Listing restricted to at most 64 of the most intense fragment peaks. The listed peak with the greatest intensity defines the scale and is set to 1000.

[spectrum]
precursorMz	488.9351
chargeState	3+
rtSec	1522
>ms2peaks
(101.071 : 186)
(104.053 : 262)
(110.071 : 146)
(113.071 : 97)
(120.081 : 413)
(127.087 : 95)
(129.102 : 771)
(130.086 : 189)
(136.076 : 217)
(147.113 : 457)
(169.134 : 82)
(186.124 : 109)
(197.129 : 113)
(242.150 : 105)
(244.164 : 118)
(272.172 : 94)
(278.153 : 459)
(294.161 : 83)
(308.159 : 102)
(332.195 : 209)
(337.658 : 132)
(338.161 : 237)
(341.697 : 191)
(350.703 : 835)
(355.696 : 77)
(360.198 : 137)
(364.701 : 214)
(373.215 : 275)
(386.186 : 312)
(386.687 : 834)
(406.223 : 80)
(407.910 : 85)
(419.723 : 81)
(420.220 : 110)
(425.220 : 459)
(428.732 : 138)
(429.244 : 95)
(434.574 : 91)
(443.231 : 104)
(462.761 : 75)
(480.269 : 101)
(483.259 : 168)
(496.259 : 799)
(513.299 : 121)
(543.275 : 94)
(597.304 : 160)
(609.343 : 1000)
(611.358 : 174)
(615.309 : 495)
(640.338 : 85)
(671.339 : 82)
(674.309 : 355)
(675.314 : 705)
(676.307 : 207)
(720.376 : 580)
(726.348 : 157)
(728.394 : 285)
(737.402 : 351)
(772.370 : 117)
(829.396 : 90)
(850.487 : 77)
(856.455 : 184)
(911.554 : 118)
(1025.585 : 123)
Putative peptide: GKKDGELQLAFMK, firm, 99%
Modified residues: none | Molecular formula: C65H109N17O19S | Bond coverage: 9 of 12 | Protein: Putative lipoprotein (Amuc_2001, B2UP41)
Annotation:
- 101.071: imm(Q)
- 104.053: imm(M)
- 120.081: imm(F)
- 129.102: y1-H2O
- 130.086: y1-NH3
- 147.113: y1
- 186.124: b2
- 242.150: internal LQ
- 278.153: y2
- 308.159: b6++
- 332.195: internal LAF
- 355.696: b7-H2O++
- 364.701: b7++
- 419.723: b8-H2O++
- 420.220: b8-NH3++
- 425.220: y3
- 428.732: b8++
- 429.244: b4
- 483.259: p-NH3+++
- 496.259: y4
- 597.304: b6-H2O
- 609.343: y5
- 615.309: b6
- 640.338: y11++
- 720.376: y6-NH3
- 728.394: b7
- 737.402: y6
- 850.487: y7
- 856.455: b8

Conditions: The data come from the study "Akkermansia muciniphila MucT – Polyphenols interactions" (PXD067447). The specimen is from Akkermansia muciniphila ATCC BAA-835. Sample details: strain: MucT (ATCC BAA-835); material: cells; medium: basal medium; treatment: vehicle control; time: 21 h. Proteins were proteolysed with trypsin. Acquisition: HCD on Orbitrap Exploris 480.